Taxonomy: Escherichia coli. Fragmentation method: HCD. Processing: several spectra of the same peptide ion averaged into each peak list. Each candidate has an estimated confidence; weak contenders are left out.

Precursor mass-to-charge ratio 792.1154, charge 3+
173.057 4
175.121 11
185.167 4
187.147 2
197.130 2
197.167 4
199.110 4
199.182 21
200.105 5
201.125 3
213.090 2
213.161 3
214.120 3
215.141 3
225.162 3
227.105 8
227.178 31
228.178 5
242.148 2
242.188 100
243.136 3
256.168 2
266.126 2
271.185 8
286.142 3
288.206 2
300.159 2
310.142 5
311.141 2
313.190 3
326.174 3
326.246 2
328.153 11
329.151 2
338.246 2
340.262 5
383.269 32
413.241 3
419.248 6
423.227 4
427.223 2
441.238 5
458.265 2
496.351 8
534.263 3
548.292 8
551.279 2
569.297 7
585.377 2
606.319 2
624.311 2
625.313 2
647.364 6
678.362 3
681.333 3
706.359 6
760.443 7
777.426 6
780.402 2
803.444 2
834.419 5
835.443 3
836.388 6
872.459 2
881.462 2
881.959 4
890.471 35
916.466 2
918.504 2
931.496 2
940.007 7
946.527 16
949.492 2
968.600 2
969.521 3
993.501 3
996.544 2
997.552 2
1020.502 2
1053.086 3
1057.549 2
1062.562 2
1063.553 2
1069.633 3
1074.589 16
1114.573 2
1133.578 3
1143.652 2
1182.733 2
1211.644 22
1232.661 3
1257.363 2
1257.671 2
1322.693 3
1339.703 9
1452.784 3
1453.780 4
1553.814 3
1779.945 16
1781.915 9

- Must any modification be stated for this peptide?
  Yes. Modification list: carbamidomethylation on the N-terminus.

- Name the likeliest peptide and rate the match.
  1. [+57.0215]-VLIIVPETLQHQWLVEMLR (99%)

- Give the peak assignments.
  175.121: y1, 288.206: y2, 419.248: y3, 548.292: y4, 647.364: y5, 760.443: y6, 946.527: y7, 1074.589: y8, 1211.644: y9, 606.319: y9²⁺, 1339.703: y10, 1452.784: y11, 777.426: y12²⁺, 1779.945: y14, 890.471: y14²⁺, 940.007: y15²⁺, 996.544: y16²⁺, 1053.086: y17²⁺, 383.269: b3, 496.351: b4, 1057.549: y8-NH3, 1322.693: y10-NH3, 881.462: y14-H2O²⁺, 881.959: y14-NH3²⁺, 931.496: y15-NH3²⁺, 242.188: a2, 185.167: internal IV-CO, 187.147: internal TL-CO, 197.130: internal VP, 199.110: internal PE-CO, 199.182: internal LI-CO, 213.161: internal IV, 215.141: internal TL, 227.105: internal PE, 227.178: internal LI, 242.148: internal LQ, 266.126: internal QH, 310.142: internal PET-H2O, 326.174: internal VPE, 326.246: internal IIV, 328.153: internal PET, 340.262: internal LII, 427.223: internal VPET, 441.238: internal PETL, 569.297: internal PETLQ, 706.359: internal PETLQH, 228.178: internal LI M+1, 311.141: internal PET-H2O M+1, 329.151: internal PET M+1, 1453.780: y11 M+1